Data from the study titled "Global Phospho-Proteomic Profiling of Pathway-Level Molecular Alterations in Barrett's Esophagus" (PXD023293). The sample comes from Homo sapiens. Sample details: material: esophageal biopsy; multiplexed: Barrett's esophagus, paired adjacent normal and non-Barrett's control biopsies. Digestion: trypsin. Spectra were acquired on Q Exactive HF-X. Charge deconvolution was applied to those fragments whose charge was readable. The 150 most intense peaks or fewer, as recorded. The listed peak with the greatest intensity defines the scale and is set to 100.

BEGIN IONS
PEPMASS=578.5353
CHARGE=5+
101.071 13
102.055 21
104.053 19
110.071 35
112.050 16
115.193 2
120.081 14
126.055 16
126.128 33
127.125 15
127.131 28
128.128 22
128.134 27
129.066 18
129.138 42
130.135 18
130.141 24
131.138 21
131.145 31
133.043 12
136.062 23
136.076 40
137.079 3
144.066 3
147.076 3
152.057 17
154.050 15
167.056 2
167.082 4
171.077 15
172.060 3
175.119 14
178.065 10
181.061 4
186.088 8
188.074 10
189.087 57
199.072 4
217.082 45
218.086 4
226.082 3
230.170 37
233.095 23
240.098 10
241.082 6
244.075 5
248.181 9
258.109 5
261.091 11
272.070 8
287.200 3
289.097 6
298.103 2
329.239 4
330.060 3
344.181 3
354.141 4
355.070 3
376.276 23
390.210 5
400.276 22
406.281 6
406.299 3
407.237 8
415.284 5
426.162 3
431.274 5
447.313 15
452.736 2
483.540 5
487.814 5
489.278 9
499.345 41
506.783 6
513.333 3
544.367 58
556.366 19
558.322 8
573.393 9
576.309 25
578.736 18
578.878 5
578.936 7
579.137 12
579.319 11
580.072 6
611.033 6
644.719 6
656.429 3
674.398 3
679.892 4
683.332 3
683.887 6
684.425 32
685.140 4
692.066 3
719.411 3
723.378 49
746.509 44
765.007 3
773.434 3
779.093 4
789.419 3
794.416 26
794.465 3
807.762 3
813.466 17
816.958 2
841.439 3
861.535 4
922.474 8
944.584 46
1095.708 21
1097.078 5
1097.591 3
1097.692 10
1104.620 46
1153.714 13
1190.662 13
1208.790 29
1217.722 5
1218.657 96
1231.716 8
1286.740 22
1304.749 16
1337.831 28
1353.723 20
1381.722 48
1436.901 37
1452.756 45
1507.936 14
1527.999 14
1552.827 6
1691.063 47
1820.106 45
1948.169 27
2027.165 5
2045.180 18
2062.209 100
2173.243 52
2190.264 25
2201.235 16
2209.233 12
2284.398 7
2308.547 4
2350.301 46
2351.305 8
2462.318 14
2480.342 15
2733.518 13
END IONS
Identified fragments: y1 376.276 | y2 447.313 | y3 544.367 | y6 1095.708 | y7 1208.790 | y8 1337.831 | y9 1436.901 | y10 1507.936 | b3++ 415.284 | b4 944.584 | b5 1104.620 | b6 1218.657 | b7 1381.722 | b8 1452.756 | a6 1190.662 | a7 1353.723 | E immonium 102.055 | H immonium 110.071 | C(cam) immonium 133.043 | Y immonium 136.076 | cleaved tag 230.170 | reporter 126.128 | reporter 127.125 | reporter 127.131 | reporter 128.128 | reporter 128.134 | reporter 129.138 | reporter 130.135 | reporter 130.141 | reporter 131.138 | reporter 131.145 | Y immonium 13C 137.079
Ranked matches:
  [TMT6plex]-K[TMT6plex]LEN[Deamidated]C[Carbamidomethyl]NYAVELGK[TMT6plex]HPAK[TMT6plex] (0.85)
  [TMT6plex]-K[TMT6plex]LENC[Carbamidomethyl]N[Deamidated]YAVELGK[TMT6plex]HPAK[TMT6plex] (0.10)
Same sequence; the site is what is uncertain.
Calculated mass: 2887.6401 Da
Share of listed intensity explained: 39%
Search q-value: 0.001